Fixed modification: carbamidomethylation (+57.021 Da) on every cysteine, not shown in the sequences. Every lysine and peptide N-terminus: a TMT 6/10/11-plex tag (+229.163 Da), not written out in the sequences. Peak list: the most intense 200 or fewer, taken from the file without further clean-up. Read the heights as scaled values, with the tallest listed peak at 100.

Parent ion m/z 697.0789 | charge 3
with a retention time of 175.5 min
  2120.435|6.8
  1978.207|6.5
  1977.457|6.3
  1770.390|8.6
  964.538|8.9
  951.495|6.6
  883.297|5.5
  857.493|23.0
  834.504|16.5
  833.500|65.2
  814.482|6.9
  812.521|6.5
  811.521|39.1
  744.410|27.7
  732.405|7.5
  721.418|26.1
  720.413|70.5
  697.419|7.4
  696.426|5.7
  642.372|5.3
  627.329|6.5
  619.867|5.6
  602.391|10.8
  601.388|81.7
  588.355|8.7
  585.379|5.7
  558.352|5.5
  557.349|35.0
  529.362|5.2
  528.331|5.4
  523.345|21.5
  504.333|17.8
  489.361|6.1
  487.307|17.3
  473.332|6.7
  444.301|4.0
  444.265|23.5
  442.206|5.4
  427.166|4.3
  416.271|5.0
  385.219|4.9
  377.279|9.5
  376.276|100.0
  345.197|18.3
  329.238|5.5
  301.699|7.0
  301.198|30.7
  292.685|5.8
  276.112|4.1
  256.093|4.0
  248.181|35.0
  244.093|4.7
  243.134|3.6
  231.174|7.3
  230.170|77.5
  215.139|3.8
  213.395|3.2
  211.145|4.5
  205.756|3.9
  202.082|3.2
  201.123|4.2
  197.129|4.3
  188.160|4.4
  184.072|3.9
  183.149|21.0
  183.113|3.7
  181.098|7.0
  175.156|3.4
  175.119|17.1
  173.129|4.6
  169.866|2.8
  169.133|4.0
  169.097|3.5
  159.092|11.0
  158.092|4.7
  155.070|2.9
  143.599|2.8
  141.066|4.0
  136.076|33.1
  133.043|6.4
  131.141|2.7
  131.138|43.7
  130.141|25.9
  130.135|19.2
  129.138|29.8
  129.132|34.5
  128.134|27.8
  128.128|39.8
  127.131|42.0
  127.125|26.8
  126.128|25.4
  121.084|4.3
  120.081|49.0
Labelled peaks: 376.28 [y1 +K]; 504.33 [y2 +Q]; 601.39 [y3 +P]; 301.20 [y3 2+]; 811.52 [y5 +PL]; 345.20 [b1 +D]; 444.27 [b2 +V]; 557.35 [b3 +L]; 720.41 [b4 +Y]; 833.50 [b5 +L]; 964.54 [b6 +M]; 487.31 [y2-NH3]; 292.69 [y3-NH3 2+]; 814.48 [y12-H2O 2+]; 416.27 [a2]; 173.13 [internal-SI-CO]; 183.11 [internal-SI-H2O]; 183.15 [internal-IP-CO]; 184.07 [internal-NS-H2O]; 201.12 [internal-SI]; 202.08 [internal-NS]; 211.15 [internal-IP]; 136.08 [immonium Y]; 230.17 [cleaved tag]; 126.13 [tag reporter]; 127.13 [tag reporter]; 127.13 [tag reporter]; 128.13 [tag reporter]; 128.13 [tag reporter]; 129.13 [tag reporter]; 129.14 [tag reporter]; 130.14 [tag reporter]; 130.14 [tag reporter]; 131.14 [tag reporter]; 131.14 [tag reporter]; 231.17 [cleaved tag 13C]; 301.70 [y3 2+ 13C]; 377.28 [y1 13C]; 558.35 [b3 13C]; 602.39 [y3 13C]; 721.42 [b4 13C]; 812.52 [y5 13C]; 834.50 [b5 13C]
Call: DVLYLMNSIPLPQK
Chance of being right: 0.99
PTMs: only the fixed ones
Chemical formula: C91[13C]8H163N19[15N]2O25S
Share of listed intensity explained: 73%
Bonds covered: 10 of 13
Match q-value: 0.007
Organism: Homo sapiens
Residues whose order the peaks leave open: N7-I9, P10-L11

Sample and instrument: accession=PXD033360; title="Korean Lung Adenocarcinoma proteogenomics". Sampled organism(s): Homo sapiens. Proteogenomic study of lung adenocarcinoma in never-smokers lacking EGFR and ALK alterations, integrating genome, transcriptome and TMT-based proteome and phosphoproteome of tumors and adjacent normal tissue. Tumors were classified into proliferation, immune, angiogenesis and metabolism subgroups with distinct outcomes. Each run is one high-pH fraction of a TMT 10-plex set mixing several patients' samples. Experimental condition: material: lung tissue; clinical group: never-smoker lung adenocarcinoma without EGFR or ALK alteration; extract: tryptic peptides, high-pH reversed-phase fraction, global proteome; fraction: 4. Proteolysis: trypsin. Acquired on Q Exactive with HCD.